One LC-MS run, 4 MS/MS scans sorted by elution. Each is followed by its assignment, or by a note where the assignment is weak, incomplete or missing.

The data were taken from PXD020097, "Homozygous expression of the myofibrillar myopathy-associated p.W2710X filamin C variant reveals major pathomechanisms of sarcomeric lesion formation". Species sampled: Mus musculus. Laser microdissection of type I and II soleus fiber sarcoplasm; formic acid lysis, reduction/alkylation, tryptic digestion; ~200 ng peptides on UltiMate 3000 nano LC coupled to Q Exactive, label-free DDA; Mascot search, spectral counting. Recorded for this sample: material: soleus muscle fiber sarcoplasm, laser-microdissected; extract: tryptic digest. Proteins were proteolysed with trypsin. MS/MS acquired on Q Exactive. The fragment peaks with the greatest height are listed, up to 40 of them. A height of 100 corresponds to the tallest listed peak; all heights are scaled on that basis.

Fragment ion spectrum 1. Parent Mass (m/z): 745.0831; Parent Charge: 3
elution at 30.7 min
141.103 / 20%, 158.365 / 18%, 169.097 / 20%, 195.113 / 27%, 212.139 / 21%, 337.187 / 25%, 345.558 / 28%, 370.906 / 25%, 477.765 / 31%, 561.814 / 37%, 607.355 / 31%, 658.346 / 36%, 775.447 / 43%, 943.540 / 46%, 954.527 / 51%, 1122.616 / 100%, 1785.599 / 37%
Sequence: KPAAAPAPAPAPAPAPAKPK[Formyl]EEK (outside chance, 35%) / none of these (favoured, 65%)
Ion assignments:
658.346  y(5)
954.527  y(8) +PAK
477.765  y(8)++
1122.616  y(10) +PA
561.814  y(10)++
607.355  b(7)
775.447  b(9) +PA
943.540  b(11) +PA
141.103  internal PA-CO
169.097  internal PA
337.187  internal APAP

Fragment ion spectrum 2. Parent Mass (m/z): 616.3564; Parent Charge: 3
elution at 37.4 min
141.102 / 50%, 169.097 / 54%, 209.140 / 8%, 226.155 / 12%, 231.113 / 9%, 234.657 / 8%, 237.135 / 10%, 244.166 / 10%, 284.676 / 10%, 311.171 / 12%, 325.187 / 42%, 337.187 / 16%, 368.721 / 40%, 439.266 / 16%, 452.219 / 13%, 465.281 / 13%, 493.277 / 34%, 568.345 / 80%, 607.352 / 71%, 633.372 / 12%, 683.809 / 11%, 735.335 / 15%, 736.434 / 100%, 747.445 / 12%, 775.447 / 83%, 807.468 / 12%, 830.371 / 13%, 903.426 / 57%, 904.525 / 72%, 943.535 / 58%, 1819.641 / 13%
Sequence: KPAAAPAPAPAPAPAPAK[Formyl]PK (uncertain, 40%) / none of these (uncertain, 60%)
Ion assignments:
244.166  y(2) +PK
568.345  y(5) +PAK[Formyl]
284.676  y(5)++
736.434  y(7) +PA
368.721  y(7)++
807.468  y(8) +A
904.525  y(9) +P
226.155  b(2) +KP
439.266  b(5) +AAA
607.352  b(7) +PA
775.447  b(9) +PA
943.535  b(11) +PA
141.102  internal PA-CO
169.097  internal PA
311.171  internal PAAA
325.187  internal PAK[Formyl]
337.187  internal APAP
493.277  internal PAPAK[Formyl]

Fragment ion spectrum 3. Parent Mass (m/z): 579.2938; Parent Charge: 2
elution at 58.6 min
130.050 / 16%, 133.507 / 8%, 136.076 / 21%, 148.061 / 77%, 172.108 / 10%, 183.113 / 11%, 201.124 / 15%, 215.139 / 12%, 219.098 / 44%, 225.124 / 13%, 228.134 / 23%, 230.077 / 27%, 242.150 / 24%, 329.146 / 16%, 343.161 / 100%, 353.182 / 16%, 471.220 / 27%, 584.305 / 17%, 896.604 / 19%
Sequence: NDLQLQVQAE (secure, 99%)
Chemical formula: C48H80N14O19
Backbone bonds with an ion: 6 of 9
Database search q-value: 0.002
Specificity: one end was not made by the enzyme
Ion assignments:
148.061  y(1) +E
219.098  y(2) +A
230.077  b(2) +ND
343.161  b(3) +L
471.220  b(4) +Q
584.305  b(5) +L
130.050  y(1)-H2O
329.146  y(3)-H2O
228.134  internal QV
242.150  internal LQ

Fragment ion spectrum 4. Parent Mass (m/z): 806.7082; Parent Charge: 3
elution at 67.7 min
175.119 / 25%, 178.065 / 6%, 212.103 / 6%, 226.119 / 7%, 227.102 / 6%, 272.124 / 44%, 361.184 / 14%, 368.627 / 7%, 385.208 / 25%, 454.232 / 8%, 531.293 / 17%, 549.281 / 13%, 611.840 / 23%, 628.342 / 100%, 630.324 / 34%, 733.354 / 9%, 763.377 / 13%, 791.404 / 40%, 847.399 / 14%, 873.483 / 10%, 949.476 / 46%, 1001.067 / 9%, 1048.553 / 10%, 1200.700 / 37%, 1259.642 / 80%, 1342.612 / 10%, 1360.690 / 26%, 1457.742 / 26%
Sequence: K[Formyl]DLYANNVM[Oxidation]SGGTTMYPGIADR (outside chance, 30%) / [Formyl]-KDLYANNVMSGGTTM[Oxidation]YPGIADR (outside chance, 5%) / none of these (favoured, 65%)
These differ only in where the modification sits.
Ion assignments (first sequence):
175.119  y(1) +R
361.184  y(3) +AD
531.293  y(5) +GI
628.342  y(6) +P
791.404  y(7) +Y
272.124  b(2) +K[Formyl]D
385.208  b(3) +L
733.354  b(6) +YAN
847.399  b(7) +N
454.232  internal PGIAD